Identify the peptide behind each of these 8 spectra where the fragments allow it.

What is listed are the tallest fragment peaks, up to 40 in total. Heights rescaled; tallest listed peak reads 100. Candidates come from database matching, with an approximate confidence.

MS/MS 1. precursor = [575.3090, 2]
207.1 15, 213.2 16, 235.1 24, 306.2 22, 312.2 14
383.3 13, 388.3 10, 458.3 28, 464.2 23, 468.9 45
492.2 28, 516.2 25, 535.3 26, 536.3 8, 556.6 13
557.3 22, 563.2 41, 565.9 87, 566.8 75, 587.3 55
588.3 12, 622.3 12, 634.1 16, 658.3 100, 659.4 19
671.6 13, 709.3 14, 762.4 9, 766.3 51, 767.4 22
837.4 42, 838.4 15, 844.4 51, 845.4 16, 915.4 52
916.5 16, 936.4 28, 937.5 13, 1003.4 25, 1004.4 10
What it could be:
1. YAAWAAQQLK (confidence 0.90)
Fragment annotation: 207.1 = a(2)+, 235.1 = b(2)+, 306.2 = b(3)+, 388.3 = y(3)+, 458.3 = y(8)++, 464.2 = a(4)+, 492.2 = b(4)+, 516.2 = y(4)+, 535.3 = a(5)+, 563.2 = b(5)+, 565.9 = parent-H2O++, 587.3 = y(5)+, 588.3 = y(5)+ isotope, 634.1 = b(6)+, 658.3 = y(6)+, 659.4 = y(6)+ isotope, 762.4 = b(7)+, 844.4 = y(7)+, 845.4 = y(7)+ isotope, 915.4 = y(8)+, 916.5 = y(8)+ isotope, 1003.4 = b(9)+, 1004.4 = b(9)+ isotope

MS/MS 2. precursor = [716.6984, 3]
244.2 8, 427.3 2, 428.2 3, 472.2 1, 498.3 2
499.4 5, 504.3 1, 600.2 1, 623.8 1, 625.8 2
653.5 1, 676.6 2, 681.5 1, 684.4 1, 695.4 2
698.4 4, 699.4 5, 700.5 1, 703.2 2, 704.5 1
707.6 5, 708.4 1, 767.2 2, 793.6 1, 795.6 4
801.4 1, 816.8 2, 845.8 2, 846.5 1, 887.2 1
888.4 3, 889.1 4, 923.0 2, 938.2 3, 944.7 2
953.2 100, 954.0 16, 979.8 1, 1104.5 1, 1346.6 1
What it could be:
1. SSVVSVGGKPYEDQKEVDPK (confidence 0.90)
Fragment annotation: 244.2 = y(2)+, 698.4 = y(6)-NH3+, 767.2 = y(13)++, 795.6 = y(14)++, 845.8 = b(16)++, 888.4 = y(16)++, 938.2 = y(17)++, 953.2 = b(18)++

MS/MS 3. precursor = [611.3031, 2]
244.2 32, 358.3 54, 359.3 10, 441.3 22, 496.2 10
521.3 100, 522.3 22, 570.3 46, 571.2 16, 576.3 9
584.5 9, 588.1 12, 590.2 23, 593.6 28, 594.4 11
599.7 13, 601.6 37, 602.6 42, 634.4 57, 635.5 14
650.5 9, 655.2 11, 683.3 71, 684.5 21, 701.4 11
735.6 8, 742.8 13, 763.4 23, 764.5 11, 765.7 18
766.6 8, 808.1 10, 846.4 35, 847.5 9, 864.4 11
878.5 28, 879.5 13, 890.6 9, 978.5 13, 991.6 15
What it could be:
1. ETLDEIYNPK (confidence 0.99)
Fragment annotation: 244.2 = y(2)+, 358.3 = y(3)+, 359.3 = y(3)+ isotope, 441.3 = b(4)-H2O+, 496.2 = y(8)++, 521.3 = y(4)+, 522.3 = y(4)+ isotope, 570.3 = b(5)-H2O+, 571.2 = b(5)-H2O+ isotope, 602.6 = parent-H2O++, 634.4 = y(5)+, 635.5 = y(5)+ isotope, 683.3 = b(6)-H2O+, 684.5 = b(6)-H2O+ isotope, 701.4 = b(6)+, 763.4 = y(6)+, 764.5 = y(6)+ isotope, 846.4 = b(7)-H2O+, 847.5 = b(7)-H2O+ isotope, 864.4 = b(7)+, 878.5 = y(7)+, 879.5 = y(7)+ isotope, 978.5 = b(8)+, 991.6 = y(8)+

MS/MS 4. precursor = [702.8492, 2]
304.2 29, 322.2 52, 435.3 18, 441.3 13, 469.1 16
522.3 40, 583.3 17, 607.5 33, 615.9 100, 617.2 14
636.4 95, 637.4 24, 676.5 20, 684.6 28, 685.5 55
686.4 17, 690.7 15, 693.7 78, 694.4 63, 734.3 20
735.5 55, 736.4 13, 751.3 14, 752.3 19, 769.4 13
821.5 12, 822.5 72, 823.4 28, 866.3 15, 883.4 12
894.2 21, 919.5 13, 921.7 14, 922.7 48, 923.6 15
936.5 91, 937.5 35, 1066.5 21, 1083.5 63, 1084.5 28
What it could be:
1. SSFFNSVNSIFR (confidence 0.99)
Fragment annotation: 304.2 = y(2)-H2O+ or b(3)-H2O+, 322.2 = y(2)+, 435.3 = y(3)+, 469.1 = b(4)+ or y(8)++, 522.3 = y(4)+, 583.3 = b(5)+, 615.9 = y(10)++, 636.4 = y(5)+, 637.4 = y(5)+ isotope, 693.7 = parent-H2O++, 735.5 = y(6)+, 736.4 = y(6)+ isotope, 751.3 = b(7)-H2O+, 752.3 = b(7)-NH3+, 769.4 = b(7)+, 822.5 = y(7)+, 823.4 = y(7)+ isotope, 866.3 = b(8)-NH3+, 883.4 = b(8)+, 919.5 = y(8)-NH3+, 936.5 = y(8)+, 937.5 = y(8)+ isotope, 1066.5 = b(10)-NH3+, 1083.5 = y(9)+ or b(10)+

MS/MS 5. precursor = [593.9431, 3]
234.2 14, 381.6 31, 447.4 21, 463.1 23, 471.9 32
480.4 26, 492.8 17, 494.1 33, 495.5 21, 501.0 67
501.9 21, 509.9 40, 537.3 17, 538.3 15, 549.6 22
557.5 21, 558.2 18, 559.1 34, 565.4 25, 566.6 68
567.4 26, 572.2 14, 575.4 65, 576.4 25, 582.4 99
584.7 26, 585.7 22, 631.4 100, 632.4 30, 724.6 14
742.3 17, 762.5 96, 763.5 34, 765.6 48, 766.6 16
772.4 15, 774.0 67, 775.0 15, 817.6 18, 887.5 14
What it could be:
1. DDKGNWNGMMGQLVSK (confidence 0.90)
Fragment annotation: 234.2 = y(2)+, 447.4 = y(8)++, 509.9 = b(9)++, 575.4 = b(10)++, 631.4 = y(6)+, 632.4 = y(6)+ isotope, 724.6 = b(13)++, 762.5 = y(7)+, 763.5 = y(7)+ isotope, 774.0 = b(14)++, 817.6 = b(15)++, 887.5 = b(8)+

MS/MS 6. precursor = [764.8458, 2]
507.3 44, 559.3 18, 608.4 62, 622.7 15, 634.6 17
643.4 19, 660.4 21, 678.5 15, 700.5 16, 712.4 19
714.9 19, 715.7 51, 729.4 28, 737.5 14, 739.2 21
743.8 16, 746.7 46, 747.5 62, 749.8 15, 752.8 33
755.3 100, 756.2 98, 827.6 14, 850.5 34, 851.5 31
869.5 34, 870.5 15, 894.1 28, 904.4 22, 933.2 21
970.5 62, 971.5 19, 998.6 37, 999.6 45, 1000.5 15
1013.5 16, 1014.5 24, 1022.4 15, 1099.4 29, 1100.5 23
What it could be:
1. AGDWETNFTGFQR (confidence 0.99)
Fragment annotation: 507.3 = y(4)+, 559.3 = b(5)+, 608.4 = y(5)+, 643.4 = y(10)++, 660.4 = b(6)+, 729.4 = y(12)++, 737.5 = y(6)-H2O+, 755.3 = y(6)+, 869.5 = y(7)+, 870.5 = y(7)+ isotope, 904.4 = b(8)-NH3+, 970.5 = y(8)+, 971.5 = y(8)+ isotope, 1022.4 = b(9)+, 1099.4 = y(9)+, 1100.5 = y(9)+ isotope

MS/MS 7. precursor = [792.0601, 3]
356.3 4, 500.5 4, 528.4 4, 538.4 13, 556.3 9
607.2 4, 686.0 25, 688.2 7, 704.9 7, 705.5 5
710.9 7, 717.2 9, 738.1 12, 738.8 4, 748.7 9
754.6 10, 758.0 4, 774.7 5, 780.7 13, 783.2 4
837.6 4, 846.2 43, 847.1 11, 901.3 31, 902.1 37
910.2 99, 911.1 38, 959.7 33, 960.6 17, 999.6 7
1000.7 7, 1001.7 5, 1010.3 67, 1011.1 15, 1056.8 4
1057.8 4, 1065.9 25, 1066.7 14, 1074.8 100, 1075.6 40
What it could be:
1. LLETVQDTGNYLQNGLHEMAK (confidence 0.90)
Fragment annotation: 356.3 = b(3)+, 538.4 = b(5)-H2O+, 556.3 = b(5)+, 607.2 = y(16)+++, 738.1 = y(13)++, 754.6 = y(20)+++, 846.2 = y(15)++, 910.2 = y(16)++, 959.7 = y(17)++, 1010.3 = y(18)++, 1065.9 = y(19)-H2O++ or y(19)-NH3++, 1074.8 = y(19)++

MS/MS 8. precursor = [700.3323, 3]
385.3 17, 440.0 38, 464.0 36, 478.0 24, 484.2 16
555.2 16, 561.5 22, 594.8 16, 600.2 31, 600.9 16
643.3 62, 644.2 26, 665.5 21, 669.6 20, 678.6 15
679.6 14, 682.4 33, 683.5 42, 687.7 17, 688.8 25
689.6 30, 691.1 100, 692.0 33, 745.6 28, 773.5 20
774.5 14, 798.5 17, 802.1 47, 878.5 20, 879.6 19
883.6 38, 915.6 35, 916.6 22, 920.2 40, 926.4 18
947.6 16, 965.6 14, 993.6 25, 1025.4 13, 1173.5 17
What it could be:
1. IGYYIDDGYIPSVPSM(ox)HR (confidence 0.45)
2. IGYYLDDGYIPSVPSM(ox)HR (confidence 0.45)
Mass alone cannot separate the I and L versions.
Fragment annotation, taking the likeliest candidate: 464.0 = y(8)++, 643.3 = y(5)+, 644.2 = y(5)+ isotope, 687.7 = y(12)++, 745.6 = y(13)++, 802.1 = y(14)++, 883.6 = y(15)++, 926.4 = y(8)+, 993.6 = y(17)++, 1173.5 = b(10)+

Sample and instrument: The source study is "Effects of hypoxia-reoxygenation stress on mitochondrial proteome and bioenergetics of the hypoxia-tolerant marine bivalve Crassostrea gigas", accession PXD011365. Species: Magallana gigas. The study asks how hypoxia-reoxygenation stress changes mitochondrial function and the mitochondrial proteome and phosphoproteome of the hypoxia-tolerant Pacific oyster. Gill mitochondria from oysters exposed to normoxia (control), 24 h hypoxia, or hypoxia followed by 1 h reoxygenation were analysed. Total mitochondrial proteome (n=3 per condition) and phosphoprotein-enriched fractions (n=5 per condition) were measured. Experimental condition: material: gill mitochondria; extract: phosphoprotein-enriched mitochondrial proteins. Protease used: trypsin. Fragment tolerance: 0.5 m/z.